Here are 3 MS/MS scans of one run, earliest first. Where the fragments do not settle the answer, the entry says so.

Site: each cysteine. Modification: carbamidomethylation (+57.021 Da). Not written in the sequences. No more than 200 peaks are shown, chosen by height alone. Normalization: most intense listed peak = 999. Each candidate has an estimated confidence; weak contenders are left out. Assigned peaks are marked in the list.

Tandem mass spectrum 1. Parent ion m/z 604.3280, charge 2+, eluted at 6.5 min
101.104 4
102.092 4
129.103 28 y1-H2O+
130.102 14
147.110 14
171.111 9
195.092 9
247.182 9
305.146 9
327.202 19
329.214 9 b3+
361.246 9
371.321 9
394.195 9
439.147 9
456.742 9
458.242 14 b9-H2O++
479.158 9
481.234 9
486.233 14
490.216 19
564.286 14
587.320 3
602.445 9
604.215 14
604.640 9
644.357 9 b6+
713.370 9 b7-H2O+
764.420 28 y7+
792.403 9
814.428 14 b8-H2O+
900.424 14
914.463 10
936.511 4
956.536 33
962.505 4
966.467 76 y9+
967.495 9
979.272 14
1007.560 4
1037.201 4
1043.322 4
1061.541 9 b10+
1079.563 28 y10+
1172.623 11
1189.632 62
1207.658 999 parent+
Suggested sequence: KLSDSISTTQK
ID confidence: 90%
Other possibilities: none in contention
Share of listed intensity explained: 74%
Bond coverage: 6 of 10
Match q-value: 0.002
Observed mass: 1206.641 Da
Order not shown by the fragments: S5-I6, S7-Q10

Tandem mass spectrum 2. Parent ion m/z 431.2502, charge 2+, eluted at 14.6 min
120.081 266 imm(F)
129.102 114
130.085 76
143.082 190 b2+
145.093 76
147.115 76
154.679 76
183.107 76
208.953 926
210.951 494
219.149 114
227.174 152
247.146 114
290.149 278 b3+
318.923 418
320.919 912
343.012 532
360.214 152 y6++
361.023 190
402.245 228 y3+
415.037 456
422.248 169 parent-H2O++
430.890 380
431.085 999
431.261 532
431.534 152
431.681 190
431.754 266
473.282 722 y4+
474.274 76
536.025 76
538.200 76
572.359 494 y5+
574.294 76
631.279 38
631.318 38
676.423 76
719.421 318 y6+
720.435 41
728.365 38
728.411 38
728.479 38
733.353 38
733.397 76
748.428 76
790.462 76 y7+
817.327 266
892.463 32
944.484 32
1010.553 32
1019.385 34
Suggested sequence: AAFVAINR
ID confidence: 85%
Other possibilities: none in contention
Share of listed intensity explained: 25%
Bond coverage: 5 of 7
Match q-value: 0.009
Observed mass: 860.486 Da
Order not shown by the fragments: I6-R8

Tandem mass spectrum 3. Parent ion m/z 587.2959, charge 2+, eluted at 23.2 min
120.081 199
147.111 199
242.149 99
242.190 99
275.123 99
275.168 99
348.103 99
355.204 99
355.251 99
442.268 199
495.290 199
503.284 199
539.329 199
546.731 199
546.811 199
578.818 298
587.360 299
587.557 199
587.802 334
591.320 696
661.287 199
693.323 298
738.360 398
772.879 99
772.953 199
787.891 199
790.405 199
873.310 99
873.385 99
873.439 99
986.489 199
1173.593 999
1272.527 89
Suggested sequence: unidentified
Observed mass: 1172.577 Da

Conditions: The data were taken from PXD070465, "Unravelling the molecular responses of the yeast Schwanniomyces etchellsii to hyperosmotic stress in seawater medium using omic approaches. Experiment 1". The sample: organism: Schwanniomyces etchellsii; strain: CECT 11406; material: yeast cells. Proteins were subjected to digestion with trypsin. The instrument used was TripleTOF 6600+.